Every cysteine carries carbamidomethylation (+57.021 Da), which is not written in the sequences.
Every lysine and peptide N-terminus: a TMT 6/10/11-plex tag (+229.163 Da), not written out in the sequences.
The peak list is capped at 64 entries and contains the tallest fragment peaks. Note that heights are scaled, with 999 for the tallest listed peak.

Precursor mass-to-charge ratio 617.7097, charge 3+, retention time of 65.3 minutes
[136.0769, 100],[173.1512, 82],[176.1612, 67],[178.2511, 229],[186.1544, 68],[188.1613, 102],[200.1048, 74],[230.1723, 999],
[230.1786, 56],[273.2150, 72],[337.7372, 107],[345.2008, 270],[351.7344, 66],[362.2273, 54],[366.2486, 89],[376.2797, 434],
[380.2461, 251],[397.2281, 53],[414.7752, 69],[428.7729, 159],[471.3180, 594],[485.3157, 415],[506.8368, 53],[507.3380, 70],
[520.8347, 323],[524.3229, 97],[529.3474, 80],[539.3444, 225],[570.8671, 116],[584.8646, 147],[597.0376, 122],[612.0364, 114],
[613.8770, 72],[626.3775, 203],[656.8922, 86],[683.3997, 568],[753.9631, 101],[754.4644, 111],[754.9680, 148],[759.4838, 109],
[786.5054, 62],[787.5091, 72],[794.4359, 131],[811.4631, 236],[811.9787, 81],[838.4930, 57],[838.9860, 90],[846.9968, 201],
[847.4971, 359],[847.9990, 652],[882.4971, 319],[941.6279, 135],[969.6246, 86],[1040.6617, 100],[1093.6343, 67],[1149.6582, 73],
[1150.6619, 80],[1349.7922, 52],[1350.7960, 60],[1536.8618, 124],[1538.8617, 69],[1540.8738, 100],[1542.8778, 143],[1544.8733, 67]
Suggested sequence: DKGPIAQGSYK (firm, 99%)
Modified residues: only the fixed ones | Molecular formula: C75[13C]12H142N17[15N]3O23 | Theoretical neutral mass: 1850.0870 Da | Precursor error: +10.9 ppm | Intensity explained: 58% | Cleavages seen: 10 of 10 | Source protein: Major membrane immunogen, membrane-anchored lipoprotein (Dhaf_1503, B8FP30) | Species: Desulfitobacterium hafniense | Peptide ends: one end was not made by the enzyme | Residues the ladder does not order: none
Assignments:
136.0769  Imm-Y
200.1048  AQ internal
230.1723  tag ion
345.2008  b(1)
351.7344  b(2)++
376.2797  y(1)
380.2461  b(3)++
397.2281  y(5)-H2O++
428.7729  b(4)++
485.3157  b(5)++
520.8347  b(6)++
539.3444  y(2)
584.8646  b(7)++
612.0364  prec-NH3+++
626.3775  y(3)
656.8922  b(9)++
683.3997  y(4)
753.9631  y(10)++
754.4644  y(10)++ isotope
754.9680  y(10)++ 2nd isotope
759.4838  b(3)
794.4359  y(5)-NH3
811.4631  y(5)
882.4971  y(6)
941.6279  a(5)
969.6246  b(5)
1040.6617  b(6)
1149.6582  y(9)
1150.6619  y(9) isotope

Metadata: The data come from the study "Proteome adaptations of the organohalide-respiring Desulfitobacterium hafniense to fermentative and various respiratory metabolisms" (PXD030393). Taxon: Desulfitobacterium hafniense DCB-2. Conditions of this sample: strain: DCB-2; material: cells; extract: OFF-Gel peptide fraction; fraction: 11. The protein sample was treated with trypsin for digestion. Note that the data were acquired on Orbitrap Fusion Lumos with HCD fragmentation.